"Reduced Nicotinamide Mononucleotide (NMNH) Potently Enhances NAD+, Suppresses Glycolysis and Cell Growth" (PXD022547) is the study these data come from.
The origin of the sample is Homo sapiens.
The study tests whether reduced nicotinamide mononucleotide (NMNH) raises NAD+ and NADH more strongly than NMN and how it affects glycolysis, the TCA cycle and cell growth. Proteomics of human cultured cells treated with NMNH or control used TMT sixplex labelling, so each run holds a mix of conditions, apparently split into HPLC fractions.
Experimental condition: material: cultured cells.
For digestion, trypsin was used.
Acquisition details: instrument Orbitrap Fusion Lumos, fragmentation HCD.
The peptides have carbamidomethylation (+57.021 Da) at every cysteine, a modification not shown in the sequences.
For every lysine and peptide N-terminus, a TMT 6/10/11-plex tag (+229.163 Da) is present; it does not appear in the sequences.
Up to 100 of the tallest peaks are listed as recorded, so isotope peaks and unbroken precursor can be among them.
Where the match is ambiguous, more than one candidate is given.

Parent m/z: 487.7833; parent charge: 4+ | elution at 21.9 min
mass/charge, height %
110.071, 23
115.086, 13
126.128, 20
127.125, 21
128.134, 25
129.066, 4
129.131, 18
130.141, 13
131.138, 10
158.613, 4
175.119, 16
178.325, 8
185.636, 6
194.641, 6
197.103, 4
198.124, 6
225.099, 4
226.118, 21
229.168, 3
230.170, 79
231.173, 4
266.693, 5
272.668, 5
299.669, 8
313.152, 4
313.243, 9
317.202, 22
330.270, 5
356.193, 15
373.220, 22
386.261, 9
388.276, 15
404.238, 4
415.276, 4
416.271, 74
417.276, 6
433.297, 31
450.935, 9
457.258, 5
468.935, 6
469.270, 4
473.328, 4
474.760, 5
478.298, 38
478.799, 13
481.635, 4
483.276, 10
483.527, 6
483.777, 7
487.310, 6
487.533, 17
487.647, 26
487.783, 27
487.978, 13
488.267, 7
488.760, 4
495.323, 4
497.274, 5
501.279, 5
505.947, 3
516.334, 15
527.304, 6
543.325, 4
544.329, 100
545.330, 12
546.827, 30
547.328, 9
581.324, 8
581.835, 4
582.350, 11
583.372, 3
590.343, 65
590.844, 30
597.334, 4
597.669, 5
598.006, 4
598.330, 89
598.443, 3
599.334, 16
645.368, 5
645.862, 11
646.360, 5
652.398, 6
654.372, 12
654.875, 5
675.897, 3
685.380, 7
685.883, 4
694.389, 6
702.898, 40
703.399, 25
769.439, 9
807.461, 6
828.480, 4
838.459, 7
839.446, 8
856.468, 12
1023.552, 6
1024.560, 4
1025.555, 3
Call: SVQPQSHKPQPTR
Match probability: 99%
Modifications: only the fixed ones | Formula: C79[13C]8H144N24[15N]2O24 | Monoisotopic mass: 1947.1056 Da | Mass error: -0.8 ppm | Intensity explained: 79% | Bonds covered: 11 of 12 | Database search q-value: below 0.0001 | Protein's organism: Homo sapiens | Order not shown by the fragments: P11-T12
Peak assignments:
| m/z | ion |
|---|---|
| 544.329 | b3 |
| 598.330 | y5 |
| 230.170 | cleaved tag |
| 416.271 | b2 |
| 590.343 | y8^2 |
| 702.898 | y10^2 |
| 478.298 | y6^2 |
| 590.844 | y8^2 13C |
| 546.827 | y7^2 |
| 487.783 | precursor^4 |
| 703.399 | y10^2 13C |
| 128.134 | tag reporter |
| 110.071 | imm(H) |
| 317.202 | b1 |
| 373.220 | y3 |
| 127.125 | tag reporter |
| 226.118 | QP internal |
| 126.128 | tag reporter |
| 129.131 | tag reporter |
| 599.334 | y5 13C |
| 175.119 | y1 |
| 388.276 | a2 |
| 356.193 | y3-NH3 |
| 516.334 | a3 |
| 130.141 | tag reporter |
| 478.799 | y6^2 13C |
| 654.372 | y9^2 |
| 545.330 | b3 13C |
| 856.468 | b6 |
| 645.862 | y9-NH3^2 |
| 131.138 | tag reporter |
| 547.328 | y7^2 13C |
| 769.439 | b5 |
| 450.935 | b8^3 |
| 839.446 | b6-NH3 |
| 299.669 | y5^2 |
| 838.459 | b6-H2O |
| 483.777 | precursor-NH3^4 13C |
| 694.389 | y10-NH3^2 |
| 807.461 | y12-H2O^2 |
| 483.527 | precursor-NH3^4 |
| 527.304 | b3-NH3 |
| 198.124 | QP-CO internal |
| 417.276 | b2 13C |
| 468.935 | y10^3 |
| 646.360 | y9-NH3^2 13C |
| 501.279 | y4 |
| 654.875 | y9^2 13C |
| 497.274 | b7^2 |
| 645.368 | y9-H2O^2 |
| 581.835 | y8-NH3^2 |
| 313.152 | PQS internal |
| 495.323 | HK internal |
| 225.099 | SH internal |
| 231.173 | cleaved tag 13C |
| 197.103 | SH-CO internal |
| 828.480 | a6 |
| 469.270 | y10^3 13C |
| 675.897 | b8^2 |